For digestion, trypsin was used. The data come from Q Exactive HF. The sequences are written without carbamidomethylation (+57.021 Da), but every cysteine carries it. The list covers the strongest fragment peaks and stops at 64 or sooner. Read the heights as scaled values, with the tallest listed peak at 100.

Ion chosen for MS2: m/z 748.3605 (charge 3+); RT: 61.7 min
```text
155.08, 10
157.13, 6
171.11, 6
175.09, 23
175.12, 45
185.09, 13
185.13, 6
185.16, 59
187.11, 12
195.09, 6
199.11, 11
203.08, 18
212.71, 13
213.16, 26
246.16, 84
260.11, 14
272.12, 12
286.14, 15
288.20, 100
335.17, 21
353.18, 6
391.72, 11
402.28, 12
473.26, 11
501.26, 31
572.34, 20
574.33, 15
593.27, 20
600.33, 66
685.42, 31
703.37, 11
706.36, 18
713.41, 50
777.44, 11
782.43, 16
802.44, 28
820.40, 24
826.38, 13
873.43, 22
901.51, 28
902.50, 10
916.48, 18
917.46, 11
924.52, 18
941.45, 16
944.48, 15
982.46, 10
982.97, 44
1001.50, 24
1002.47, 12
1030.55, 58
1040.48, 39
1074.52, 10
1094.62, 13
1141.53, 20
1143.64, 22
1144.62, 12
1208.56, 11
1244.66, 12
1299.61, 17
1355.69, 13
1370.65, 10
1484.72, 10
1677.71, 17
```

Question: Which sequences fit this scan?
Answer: RGGMVVICAGTTGYNLTMDAR (99%)

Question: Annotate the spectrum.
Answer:
  246.16 y2
  600.33 b6
  713.41 b7
  175.12 y1
  1040.48 y9
  685.42 a7
  501.26 b5
  820.40 y7
  1001.50 b10
  873.43 b8
  572.34 a6
  593.27 y5
  1141.53 y10
  706.36 y6
  916.48 a9
  1299.61 y12
  944.48 b9
  473.26 a5
  1370.65 y13

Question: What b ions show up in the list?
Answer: b5, b6, b7, b8, b9 and b10.

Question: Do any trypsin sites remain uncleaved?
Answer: Cleavage was missed after R1, for a total of 1.

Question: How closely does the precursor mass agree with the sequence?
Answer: The theoretical m/z is 748.3625, which gives an error of -2.7 ppm.

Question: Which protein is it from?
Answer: Crotonyl-CoA carboxylase/reductase (SAMN04488557_0099, A0A1I7MTN1, Hyphomicrobium facile), residues 330 to 350 (not unique: other genes encoding it, 1).